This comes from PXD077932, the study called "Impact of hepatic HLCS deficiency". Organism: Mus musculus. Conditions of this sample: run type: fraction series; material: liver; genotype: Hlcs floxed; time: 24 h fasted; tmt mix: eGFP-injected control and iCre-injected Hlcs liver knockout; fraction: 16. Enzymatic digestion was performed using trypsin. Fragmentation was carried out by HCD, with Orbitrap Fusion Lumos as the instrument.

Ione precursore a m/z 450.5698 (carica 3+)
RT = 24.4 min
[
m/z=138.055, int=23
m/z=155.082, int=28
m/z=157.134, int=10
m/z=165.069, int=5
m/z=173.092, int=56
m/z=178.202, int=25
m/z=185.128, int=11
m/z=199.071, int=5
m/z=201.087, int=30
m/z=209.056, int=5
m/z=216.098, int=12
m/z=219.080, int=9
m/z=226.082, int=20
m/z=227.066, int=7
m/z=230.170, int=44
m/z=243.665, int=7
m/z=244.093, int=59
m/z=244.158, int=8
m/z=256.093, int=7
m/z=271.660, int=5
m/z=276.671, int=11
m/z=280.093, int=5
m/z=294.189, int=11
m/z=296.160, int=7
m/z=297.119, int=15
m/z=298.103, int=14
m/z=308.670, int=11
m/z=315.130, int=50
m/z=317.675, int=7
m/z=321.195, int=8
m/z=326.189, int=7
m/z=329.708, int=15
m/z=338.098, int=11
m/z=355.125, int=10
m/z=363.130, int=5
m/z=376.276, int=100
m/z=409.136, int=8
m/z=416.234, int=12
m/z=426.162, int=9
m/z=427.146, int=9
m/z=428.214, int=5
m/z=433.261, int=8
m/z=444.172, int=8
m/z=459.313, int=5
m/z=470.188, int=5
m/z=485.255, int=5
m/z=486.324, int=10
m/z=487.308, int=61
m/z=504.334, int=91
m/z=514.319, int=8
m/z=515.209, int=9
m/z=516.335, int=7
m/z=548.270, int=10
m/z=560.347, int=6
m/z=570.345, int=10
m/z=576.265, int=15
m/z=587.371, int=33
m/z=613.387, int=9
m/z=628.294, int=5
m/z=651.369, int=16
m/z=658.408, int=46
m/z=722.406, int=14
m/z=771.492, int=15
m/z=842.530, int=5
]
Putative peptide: AENEALAM(+15.99)QK(+229.16)
Match confidence: confident
Formula: C53[13C]4H97N14[15N]O20S
Calculated monoisotopic mass: 1348.6860 Da
Matched intensity: 72%
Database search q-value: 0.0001
Protein: B-cell receptor-associated protein 31 (Bcap31, Q61335)
Residues: 204-213
Taxon: Mus musculus
Precursor neutral mass: 1348.688 Da
Order taken from the database: A1-E2
Assigned peaks: int. AL-CO (157.134); a(2) (173.092); int. AL (185.128); b(2) (201.087); int. EN-CO (216.098); int. AM(+15.99) (219.080); int. EN-H2O (226.082); intact tag (230.170); int. EN (244.093); y(2)-NH3^2+ (244.158); y(3)-CH4SO^2+ (294.189); b(3)-H2O (297.119); b(3)-NH3 (298.103); b(3) (315.130); y(3)-NH3^2+ (317.675); y(3)^2+ (326.189); y(1) (376.276); b(4)-H2O (426.162); b(4)-NH3 (427.146); int. NEAL (428.214); b(4) (444.172); y(2)-H2O (486.324); y(2)-NH3 (487.308); y(2) (504.334); b(5) (515.209); y(3)-CH4SO (587.371); b(6) (628.294); y(3) (651.369); y(4)-CH4SO (658.408); y(4) (722.406); y(5)-CH4SO (771.492); y(6)-CH4SO (842.530)